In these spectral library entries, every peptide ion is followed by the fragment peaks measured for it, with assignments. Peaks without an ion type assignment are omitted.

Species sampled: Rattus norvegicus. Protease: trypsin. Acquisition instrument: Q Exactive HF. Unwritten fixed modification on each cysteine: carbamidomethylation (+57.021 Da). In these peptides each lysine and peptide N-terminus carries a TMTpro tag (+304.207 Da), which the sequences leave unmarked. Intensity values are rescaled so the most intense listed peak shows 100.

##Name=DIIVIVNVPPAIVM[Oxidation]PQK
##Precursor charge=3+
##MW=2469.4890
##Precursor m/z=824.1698
MZ	int	assignment
1595.92	5	y12-17
1496.85	6	y11-17
1300.76	50	y9
1236.76	43	y9-64
1203.71	5	y8
1170.74	24	b8
1139.71	7	y8-64
1071.67	29	b7
1043.68	3	a7
1035.62	2	y6
971.62	2	y6-64
957.63	26	b6
922.53	7	y5
858.56	64	b5
830.57	2	a5
759.47	15	y4-64
745.48	100	b4
717.48	3	a4
676.43	64	y3
646.41	43	b3
625.34	7	internal-PPAIVM[Oxidation]
618.42	2	a3
579.38	4	y2
533.32	11	b2
478.30	8	internal-PPAIV
451.32	14	y1
420.24	8	b1
379.23	16	internal-PPAI
327.20	4	internal-IVN
305.21	3	intact tag
282.18	3	internal-PAI
266.15	12	internal-PPA
214.12	5	internal-VN
213.16	3	internal-IV
195.11	2	internal-PP
185.16	2	internal-IV-28
169.10	4	internal-PA
P(correct): 99%

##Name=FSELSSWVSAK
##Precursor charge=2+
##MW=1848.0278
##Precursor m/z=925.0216
MZ	int	assignment
1849.03	100	precursor
1398.73	4	b10
1397.76	6	y10
1380.71	5	b10-18
1327.69	7	b9
1310.73	3	y9
1309.67	3	b9-18
1240.65	18	b8
1222.65	2	b8-18
1212.66	2	a8
1181.68	5	y8
1141.58	11	b7
1123.57	10	b7-18
1113.59	9	a7
1068.60	12	y7
981.57	9	y6
955.51	13	b6
937.49	8	b6-18
927.51	2	a6
894.54	9	y5
868.47	11	b5
850.46	2	b5-18
840.48	1	a5
781.44	14	b4
753.45	3	a4
708.46	13	y4
668.36	16	b3
640.36	3	a3
609.39	26	y3
539.31	4	b2
522.36	10	y2
452.28	11	b1
451.32	15	y1
424.29	5	a1
305.21	8	intact tag
159.09	2	W immonium
120.08	2	F immonium
P(correct): 99%

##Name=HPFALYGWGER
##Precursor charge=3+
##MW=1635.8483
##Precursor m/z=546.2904
MZ	int	assignment
1195.59	12	y10
1098.54	22	y9
951.47	49	y8
880.43	32	y7
870.51	3	b5
863.41	1	y7-17
842.52	2	a5
767.35	52	y6
757.43	33	b4
750.32	4	y6-17
729.44	3	a4
686.39	26	b3
658.40	72	a3
604.28	35	y5
587.26	5	y5-17
539.33	11	b2
530.24	5	y4-17
464.19	1	internal-YGWG
442.27	100	b1
429.25	1	internal-PFAL
414.28	34	a1
361.18	5	y3
344.16	6	y3-17
316.17	15	internal-PFA
305.21	10	intact tag
301.13	1	internal-GWG
245.13	13	internal-PF
244.11	2	internal-GW
221.64	10	b1^2+
219.11	1	internal-FA
217.13	29	internal-PF-28
216.11	1	internal-GW-28
187.07	2	internal-GE
175.12	13	y1
159.09	8	W immonium
158.09	4	y1-17
136.08	10	Y immonium
120.08	4	F immonium
112.09	1	R-17 immonium
110.07	9	H immonium
P(correct): 99%

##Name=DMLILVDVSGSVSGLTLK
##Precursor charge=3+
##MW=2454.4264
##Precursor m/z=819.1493
MZ	int	assignment
1434.79	2	b11
1416.77	6	b11-18
1290.73	11	b9
1272.72	3	b9-18
1252.74	4	y10
1203.70	15	b8
1165.71	4	y9
1108.69	2	y8
1104.63	48	b7
1021.66	4	y7
989.60	46	b6
922.59	32	y6
904.58	5	y6-18
890.53	79	b5
835.56	21	y5
817.55	2	y5-18
778.54	8	y4
777.45	100	b4
749.46	2	a4
665.45	33	y3
664.37	36	b3
564.40	24	y2
551.28	6	b2
451.32	47	y1
441.27	2	internal-ILVD
420.24	3	b1
331.16	1	internal-VSGS
328.19	14	internal-LVD
305.21	6	intact tag
302.13	2	internal-DVS
215.10	4	internal-VD
213.16	2	internal-LV
187.11	5	internal-VS
P(correct): 99%

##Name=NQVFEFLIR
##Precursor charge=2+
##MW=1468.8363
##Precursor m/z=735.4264
MZ	int	assignment
1182.65	29	b7
1069.56	56	b6
1051.59	27	y8
1041.57	10	a6
1034.56	8	y8-17
923.54	24	y7
922.50	74	b5
824.47	30	y6
793.45	37	b4
677.40	12	y5
646.38	56	b3
618.39	10	a3
548.36	63	y4
547.32	36	b2
424.19	8	internal-FEF
419.26	21	b1
401.29	9	y3
305.21	22	intact tag
288.20	10	y2
271.18	19	y2-17
175.12	100	y1
158.09	10	y1-17
120.08	94	F immonium
P(correct): 99%